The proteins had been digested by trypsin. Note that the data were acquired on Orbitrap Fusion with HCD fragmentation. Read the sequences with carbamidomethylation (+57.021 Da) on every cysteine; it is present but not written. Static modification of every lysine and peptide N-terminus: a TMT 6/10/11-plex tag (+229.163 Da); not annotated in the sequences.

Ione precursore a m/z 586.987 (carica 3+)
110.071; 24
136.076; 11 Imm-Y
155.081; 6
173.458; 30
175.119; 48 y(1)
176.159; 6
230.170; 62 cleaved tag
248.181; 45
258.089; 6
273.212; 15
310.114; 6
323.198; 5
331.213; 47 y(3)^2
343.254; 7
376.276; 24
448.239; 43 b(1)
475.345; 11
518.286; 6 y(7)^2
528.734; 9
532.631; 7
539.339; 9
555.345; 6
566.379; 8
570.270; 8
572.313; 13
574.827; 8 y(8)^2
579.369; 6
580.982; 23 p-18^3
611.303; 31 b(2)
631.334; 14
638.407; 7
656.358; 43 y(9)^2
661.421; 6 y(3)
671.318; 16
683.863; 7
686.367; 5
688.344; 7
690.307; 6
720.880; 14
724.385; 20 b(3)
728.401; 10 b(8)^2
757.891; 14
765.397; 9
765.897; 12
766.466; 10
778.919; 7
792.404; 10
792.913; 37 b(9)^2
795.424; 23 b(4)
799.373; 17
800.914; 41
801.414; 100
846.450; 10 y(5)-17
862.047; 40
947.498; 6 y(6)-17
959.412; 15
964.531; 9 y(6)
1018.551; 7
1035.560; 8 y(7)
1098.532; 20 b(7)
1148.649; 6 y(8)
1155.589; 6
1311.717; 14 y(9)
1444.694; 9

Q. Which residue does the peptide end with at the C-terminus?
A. That is arginine (R).

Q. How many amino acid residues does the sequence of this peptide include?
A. Peptide length = 10 residues.

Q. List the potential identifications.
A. W[Dioxidation]YLATSDKER (high, 90%)

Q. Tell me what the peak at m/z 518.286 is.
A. It is y(7)^2 at m/z 518.286: the last 7 residues (ATSDKER), charge 2+.

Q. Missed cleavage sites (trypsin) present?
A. Total missed: 1 (after K8).

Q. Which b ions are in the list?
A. b1, b2, b3, b4, b7, b8 and b9.